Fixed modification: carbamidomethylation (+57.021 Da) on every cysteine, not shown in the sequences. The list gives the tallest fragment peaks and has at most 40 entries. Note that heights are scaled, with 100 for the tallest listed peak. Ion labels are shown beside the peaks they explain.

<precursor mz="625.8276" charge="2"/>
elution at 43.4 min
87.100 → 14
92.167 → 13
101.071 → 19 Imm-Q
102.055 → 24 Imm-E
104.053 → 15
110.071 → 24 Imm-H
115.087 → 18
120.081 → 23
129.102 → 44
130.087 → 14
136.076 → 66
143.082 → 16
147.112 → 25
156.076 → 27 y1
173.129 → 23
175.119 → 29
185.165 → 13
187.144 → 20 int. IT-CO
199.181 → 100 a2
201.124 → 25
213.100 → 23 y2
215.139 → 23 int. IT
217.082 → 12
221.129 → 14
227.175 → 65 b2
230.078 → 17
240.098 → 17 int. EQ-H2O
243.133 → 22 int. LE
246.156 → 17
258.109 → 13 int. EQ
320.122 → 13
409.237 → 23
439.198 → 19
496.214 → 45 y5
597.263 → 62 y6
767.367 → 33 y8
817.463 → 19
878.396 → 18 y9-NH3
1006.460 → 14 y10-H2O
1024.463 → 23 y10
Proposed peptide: LLEQGITGPEGH (99%)
Chemical formula: C54H87N15O19 | Mass error: +8.3 ppm | Cleavages seen: 6 of 11 | Species: Mus musculus | Precursor neutral mass: 1249.641 Da | Residues whose order the peaks leave open: E3-Q4, G5-I6, G8-E10

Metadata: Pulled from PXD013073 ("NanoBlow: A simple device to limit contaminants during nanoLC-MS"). The specimen is from Mus musculus. Proteins were digested with trypsin. Spectra were recorded on Q Exactive using HCD fragmentation.